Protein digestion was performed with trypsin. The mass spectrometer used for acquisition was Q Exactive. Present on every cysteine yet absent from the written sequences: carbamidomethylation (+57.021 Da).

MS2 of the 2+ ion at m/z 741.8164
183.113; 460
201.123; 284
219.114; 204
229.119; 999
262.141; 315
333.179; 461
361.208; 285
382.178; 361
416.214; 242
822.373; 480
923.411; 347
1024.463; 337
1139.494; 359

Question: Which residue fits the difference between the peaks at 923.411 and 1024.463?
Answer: For a gap of 101.052, the match is threonine (T), with residue mass 101.048.

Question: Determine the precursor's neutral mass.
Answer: 1481.618 Da, which is the difference m/z − 1.00728 multiplied by 2.

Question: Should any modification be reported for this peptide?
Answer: Yes. On the peptide: oxidation on M10.

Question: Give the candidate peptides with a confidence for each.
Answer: LDDDTTNDLM[+15.9949]GEK (near certain, 99%)

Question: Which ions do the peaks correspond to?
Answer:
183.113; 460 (?)
201.123; 284 (a2)
219.114; 204 (?)
229.119; 999 (b2)
262.141; 315 (?)
333.179; 461 (y3)
361.208; 285 (?)
382.178; 361 (?)
416.214; 242 (y4-CH4SO)
822.373; 480 (y7)
923.411; 347 (y8)
1024.463; 337 (y9)
1139.494; 359 (y10)